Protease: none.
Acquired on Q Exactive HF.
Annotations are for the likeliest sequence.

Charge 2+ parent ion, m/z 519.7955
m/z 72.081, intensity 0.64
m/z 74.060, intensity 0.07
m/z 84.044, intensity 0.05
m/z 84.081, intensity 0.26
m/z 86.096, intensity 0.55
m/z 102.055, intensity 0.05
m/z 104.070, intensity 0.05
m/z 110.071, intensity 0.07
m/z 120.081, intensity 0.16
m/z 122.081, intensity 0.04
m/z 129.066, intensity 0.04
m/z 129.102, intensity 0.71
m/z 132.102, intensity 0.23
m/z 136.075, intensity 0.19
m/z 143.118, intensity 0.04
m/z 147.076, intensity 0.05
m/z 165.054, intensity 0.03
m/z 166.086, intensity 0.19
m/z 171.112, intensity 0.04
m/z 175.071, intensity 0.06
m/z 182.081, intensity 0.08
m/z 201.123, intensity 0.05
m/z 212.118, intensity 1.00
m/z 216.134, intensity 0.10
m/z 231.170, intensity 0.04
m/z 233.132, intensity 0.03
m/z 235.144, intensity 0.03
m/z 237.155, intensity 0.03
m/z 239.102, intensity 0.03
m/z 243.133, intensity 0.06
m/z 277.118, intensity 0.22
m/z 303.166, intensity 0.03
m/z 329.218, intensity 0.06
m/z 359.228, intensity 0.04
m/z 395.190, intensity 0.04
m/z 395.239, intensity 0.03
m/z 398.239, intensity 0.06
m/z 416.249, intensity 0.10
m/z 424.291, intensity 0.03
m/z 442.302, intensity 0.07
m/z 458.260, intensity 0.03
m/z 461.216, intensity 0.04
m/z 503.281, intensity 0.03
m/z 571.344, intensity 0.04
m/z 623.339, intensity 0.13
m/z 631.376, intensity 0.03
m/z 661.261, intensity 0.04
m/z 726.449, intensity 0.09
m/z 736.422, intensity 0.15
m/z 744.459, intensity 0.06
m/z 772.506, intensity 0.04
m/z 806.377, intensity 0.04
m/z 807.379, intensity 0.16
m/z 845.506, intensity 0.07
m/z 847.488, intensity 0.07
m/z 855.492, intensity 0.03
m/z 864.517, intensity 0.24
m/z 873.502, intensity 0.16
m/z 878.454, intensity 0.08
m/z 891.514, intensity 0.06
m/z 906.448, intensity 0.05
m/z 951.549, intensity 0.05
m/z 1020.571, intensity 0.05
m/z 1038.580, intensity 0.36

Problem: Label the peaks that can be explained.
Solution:
E-H2O immonium	84.044
K-NH3 immonium	84.081
L/I immonium	86.096
E immonium	102.055
F immonium	120.081
a2	147.076
y1	166.086
b2	175.071
y2-H2O	277.118
b3	303.166
int(SKL)	329.218
b4-H2O	398.239
b4	416.249
int(LSKI)	442.302
int(SKIE)	458.260
b5	503.281
y5	623.339
b6	631.376
b7-H2O	726.449
y6	736.422
b7	744.459
a8	845.506
y7-NH3	847.488
b8-H2O	855.492
y7	864.517
b8	873.502
y8	951.549
prec	1038.580

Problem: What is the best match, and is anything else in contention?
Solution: SSKLSKIEF
Confidence in the match: high
Competing matches: none found